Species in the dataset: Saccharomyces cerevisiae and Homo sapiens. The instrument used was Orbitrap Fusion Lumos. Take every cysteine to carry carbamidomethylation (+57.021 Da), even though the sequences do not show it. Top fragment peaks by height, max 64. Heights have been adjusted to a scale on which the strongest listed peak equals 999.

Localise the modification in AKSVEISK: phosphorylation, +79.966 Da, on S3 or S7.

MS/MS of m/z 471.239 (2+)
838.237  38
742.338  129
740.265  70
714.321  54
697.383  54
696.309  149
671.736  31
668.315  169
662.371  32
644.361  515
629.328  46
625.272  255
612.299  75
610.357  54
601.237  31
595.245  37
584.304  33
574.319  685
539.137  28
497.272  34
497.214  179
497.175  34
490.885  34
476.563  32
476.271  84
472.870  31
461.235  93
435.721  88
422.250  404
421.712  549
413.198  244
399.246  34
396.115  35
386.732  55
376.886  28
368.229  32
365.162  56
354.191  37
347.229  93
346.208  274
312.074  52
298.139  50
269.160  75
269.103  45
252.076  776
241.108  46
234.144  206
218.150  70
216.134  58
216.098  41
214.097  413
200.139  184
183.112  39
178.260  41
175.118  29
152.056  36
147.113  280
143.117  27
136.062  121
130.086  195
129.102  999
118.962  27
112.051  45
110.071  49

Putting the modification on S3 matches y2 at 234.144, y3 at 347.229 and y4 at 476.271; putting it on S7 does not. The site is S3: AKS(+79.97)VEISK.

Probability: 99%
Peak assignments: 129.102 y1-H2O | 644.361 y6-H3PO4 | 422.250 p-H3PO4^2 | 147.113 y1 | 234.144 y2 | 130.086 y1-NH3 | 200.139 b2 | 742.338 y6 | 347.229 y3 | 435.721 y7^2 | 476.271 y4 | 269.160 b3-H3PO4 | 216.134 y2-H2O | 386.732 y7-H3PO4^2 | 697.383 b7-H3PO4 | 610.357 b6-H3PO4 | 183.112 b2-NH3 | 595.245 b5 | 396.115 S(+79.97)VE internal | 497.272 b5-H3PO4 | 368.229 b4-H3PO4